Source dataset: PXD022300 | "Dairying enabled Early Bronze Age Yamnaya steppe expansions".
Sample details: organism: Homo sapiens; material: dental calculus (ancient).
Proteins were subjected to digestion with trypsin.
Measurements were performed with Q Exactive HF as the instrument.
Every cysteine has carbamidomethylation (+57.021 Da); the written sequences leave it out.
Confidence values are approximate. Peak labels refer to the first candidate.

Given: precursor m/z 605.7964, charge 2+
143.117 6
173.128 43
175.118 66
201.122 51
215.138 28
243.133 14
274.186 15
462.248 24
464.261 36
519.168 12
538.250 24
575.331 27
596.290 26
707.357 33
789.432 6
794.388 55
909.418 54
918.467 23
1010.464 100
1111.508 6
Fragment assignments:
ion	m/z
y1	175.12
y4	464.26
y6	707.36
y7	794.39
y8	909.42
y9	1010.46
y10	1111.51
b2	201.12
a2	173.13
Top hit: VTTDSGWFAAR [very strong, 99%]
Modified residues: none; Chemical formula: C54H79N15O17; Calculated monoisotopic mass: 1209.5778 Da; Error: +0.3 ppm; Cleavages seen: 7 of 10; Measured neutral mass: 1209.578 Da; Order not fixed by the main ion series: G6-W7, F8-A10